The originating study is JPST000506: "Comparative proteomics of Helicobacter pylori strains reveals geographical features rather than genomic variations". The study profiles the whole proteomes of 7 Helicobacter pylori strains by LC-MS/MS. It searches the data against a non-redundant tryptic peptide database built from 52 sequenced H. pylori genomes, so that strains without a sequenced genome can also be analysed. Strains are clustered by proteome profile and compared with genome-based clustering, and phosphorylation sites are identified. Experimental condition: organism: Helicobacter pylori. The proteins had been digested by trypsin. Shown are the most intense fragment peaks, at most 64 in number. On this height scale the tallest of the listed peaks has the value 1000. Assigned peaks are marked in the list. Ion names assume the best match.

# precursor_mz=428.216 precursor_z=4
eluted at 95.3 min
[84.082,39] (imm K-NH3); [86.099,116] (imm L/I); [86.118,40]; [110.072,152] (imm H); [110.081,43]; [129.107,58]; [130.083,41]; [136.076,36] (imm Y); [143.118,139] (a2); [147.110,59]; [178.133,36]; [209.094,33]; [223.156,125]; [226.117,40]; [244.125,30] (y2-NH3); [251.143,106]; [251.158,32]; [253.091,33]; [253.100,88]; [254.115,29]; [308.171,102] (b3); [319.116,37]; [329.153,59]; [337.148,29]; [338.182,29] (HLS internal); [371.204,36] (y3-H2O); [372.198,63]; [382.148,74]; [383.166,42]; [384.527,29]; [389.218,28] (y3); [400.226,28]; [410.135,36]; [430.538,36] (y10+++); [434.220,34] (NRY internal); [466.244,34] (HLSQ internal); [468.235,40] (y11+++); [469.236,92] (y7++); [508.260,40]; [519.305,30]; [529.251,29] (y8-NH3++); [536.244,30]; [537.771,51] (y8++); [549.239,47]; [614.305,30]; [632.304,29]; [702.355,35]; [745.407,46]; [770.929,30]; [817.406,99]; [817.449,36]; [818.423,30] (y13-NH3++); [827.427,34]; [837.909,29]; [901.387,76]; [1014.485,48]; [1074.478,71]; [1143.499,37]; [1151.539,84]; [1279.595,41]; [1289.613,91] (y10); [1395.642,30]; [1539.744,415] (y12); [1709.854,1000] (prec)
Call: GLHLSQHNRYDQNK
Match confidence: 0.90
PTMs: none
Molecular formula: C72H112N26O23
Calculated mass: 1708.8394 Da
Cleavages seen: 6 of 13
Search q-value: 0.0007